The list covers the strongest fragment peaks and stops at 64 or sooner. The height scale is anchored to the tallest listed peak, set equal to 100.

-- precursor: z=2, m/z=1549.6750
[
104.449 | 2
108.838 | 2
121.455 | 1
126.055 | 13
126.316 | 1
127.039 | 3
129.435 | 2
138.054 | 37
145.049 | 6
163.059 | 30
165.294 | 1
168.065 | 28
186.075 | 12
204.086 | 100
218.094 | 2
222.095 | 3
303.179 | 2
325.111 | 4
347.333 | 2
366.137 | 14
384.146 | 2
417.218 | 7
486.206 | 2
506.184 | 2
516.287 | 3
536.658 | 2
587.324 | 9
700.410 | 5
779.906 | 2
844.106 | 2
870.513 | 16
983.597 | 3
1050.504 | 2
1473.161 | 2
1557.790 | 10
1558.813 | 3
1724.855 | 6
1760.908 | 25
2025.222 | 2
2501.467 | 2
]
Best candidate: none found
Neutral mass: 3097.335 Da

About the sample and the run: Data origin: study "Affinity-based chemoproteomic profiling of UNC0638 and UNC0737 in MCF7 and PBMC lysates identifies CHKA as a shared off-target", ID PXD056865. Taxon: Homo sapiens. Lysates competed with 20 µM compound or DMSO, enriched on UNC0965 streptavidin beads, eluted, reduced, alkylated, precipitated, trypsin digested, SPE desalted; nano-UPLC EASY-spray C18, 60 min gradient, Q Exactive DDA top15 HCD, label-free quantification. The proteins had been digested by trypsin. Mass spectrometer used: Q Exactive. Fragment peaks have been charge-reduced to 1+ wherever their charge could be determined.